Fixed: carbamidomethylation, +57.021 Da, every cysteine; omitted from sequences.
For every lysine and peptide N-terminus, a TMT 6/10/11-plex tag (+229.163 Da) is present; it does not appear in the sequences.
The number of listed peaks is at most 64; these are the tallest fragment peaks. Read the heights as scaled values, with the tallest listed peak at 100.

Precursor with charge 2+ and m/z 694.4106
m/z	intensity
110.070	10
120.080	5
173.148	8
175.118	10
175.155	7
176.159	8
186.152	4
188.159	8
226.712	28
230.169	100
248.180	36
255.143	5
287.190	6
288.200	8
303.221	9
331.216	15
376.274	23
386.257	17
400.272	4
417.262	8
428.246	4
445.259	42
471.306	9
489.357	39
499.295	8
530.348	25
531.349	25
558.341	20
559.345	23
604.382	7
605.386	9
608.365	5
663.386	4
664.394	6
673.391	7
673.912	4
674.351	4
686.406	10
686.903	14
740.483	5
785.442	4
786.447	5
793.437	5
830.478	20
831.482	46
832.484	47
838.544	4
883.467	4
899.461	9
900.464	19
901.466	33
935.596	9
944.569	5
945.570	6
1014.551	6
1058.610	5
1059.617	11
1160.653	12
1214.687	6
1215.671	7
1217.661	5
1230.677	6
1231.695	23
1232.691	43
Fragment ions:
230.169,cleaved tag
303.221,a1
331.216,b1
376.274,y1
417.262,a2
445.259,b2
489.357,y2
530.348,a3
558.341,b3
604.382,y3
830.478,y5
899.461,b6
Hits:
* TNLPEDLK - 99%
Mods: only the fixed ones; Molecular formula: C56[13C]8H108N12[15N]2O19; Mass error: -4.2 ppm; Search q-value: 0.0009; Observed mass: 1386.807 Da; Order not shown by the fragments: P4-E5

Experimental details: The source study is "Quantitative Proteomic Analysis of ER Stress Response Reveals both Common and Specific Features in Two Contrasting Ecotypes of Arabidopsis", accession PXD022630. The analysed material came from Arabidopsis thaliana. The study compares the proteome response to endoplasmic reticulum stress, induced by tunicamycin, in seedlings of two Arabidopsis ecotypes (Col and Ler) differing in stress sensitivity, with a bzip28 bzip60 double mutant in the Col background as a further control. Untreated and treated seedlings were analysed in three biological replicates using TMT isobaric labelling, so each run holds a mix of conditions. Sample details: material: whole seedlings. Protease: trypsin. Measured on Q Exactive (HCD).